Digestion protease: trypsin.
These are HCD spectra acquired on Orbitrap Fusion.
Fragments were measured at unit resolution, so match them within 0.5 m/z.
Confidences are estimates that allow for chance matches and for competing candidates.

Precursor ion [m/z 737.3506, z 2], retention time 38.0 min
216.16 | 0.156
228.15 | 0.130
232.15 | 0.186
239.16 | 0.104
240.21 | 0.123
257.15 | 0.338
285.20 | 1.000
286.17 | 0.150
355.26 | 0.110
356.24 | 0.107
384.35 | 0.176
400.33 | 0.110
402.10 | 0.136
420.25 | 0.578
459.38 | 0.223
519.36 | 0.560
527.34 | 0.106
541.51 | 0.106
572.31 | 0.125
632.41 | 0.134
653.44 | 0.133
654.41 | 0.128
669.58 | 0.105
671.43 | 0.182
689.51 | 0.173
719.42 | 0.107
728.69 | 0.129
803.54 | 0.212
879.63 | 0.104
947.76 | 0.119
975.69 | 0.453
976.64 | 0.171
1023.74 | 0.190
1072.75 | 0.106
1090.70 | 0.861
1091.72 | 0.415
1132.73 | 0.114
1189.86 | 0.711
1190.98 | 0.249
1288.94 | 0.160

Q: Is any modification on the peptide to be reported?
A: No, nothing to report.

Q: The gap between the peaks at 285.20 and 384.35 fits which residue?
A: Here the gap is 99.15, a match for valine (V) with its residue mass of 99.07.

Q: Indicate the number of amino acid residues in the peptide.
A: Residues: 14.

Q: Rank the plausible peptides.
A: GQVVDGDNGIVYTH
Probability: 0.99

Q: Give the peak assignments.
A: 257.15 (y2), 420.25 (y3), 519.36 (y4), 632.41 (y5), 689.51 (y6), 803.54 (y7), 975.69 (y9), 1090.70 (y10), 1189.86 (y11), 1288.94 (y12), 285.20 (b3), 384.35 (b4), 671.43 (b7), 239.16 (y2-18), 653.44 (b7-18), 728.69 (precursor-18^2), 976.64 (y9 M+1), 1091.72 (y10 M+1), 1190.98 (y11 M+1)

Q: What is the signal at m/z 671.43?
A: m/z 671.43 = b7; the first 7 residues (GQVVDGD), charge 1+.

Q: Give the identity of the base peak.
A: The ion observed at m/z 285.20 is b3. It represents the first 3 residues (GQV), charge 1+.

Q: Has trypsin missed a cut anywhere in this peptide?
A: Missed sites: 0.

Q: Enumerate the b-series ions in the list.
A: b3, b4 and b7.